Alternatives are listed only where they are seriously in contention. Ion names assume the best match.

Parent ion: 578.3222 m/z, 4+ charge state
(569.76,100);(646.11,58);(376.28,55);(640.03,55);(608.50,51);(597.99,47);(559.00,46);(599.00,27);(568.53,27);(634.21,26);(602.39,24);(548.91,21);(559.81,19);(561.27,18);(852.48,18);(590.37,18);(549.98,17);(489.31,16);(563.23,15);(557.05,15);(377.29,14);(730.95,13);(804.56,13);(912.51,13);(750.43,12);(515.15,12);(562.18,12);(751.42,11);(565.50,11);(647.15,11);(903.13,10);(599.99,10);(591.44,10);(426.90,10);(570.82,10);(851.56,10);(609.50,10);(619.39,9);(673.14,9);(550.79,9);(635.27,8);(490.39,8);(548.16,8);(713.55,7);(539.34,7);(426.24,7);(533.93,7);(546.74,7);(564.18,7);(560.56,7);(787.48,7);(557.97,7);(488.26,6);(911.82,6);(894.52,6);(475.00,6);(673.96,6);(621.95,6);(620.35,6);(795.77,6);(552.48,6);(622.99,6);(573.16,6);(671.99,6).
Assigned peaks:
- 376.28: y1+
- 489.31: y2+
- 590.37: y3+
- 559.00: y8++
- 608.50: y9++
- 673.14: y10++
- 619.39: b3+
- 750.43: b4+
- 851.56: b5+
- 597.99: b8++
- 804.56: b12++
- 646.11: b9-H2O++
- 377.29: y1+ isotope
Ranked matches:
1) [TMT6plex]-ILYMTDEVNDPSLTIK[TMT6plex] (prob. 99%)
Calculated mass: 2309.2594 Da
Error: +0.1 ppm
Intensity explained: 34%
Backbone bonds with an ion: 10 of 15
Organism: Homo sapiens
Measured neutral mass: 2309.260 Da
Order not fixed by the main ion series: I1-Y3, N9-S12

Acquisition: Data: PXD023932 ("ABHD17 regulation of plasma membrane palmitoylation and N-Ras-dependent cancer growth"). This one is from Homo sapiens. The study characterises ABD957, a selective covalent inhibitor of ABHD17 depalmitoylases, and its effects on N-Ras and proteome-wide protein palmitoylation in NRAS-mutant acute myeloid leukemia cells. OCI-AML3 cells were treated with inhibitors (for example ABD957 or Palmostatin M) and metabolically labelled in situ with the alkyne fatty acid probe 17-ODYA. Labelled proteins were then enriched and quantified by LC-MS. The sample: strain: OCI-AML3; material: cells. Peptides were generated by digestion with trypsin. MS2 fragmentation method: CID. Expect fragment mass errors of up to 0.5 m/z.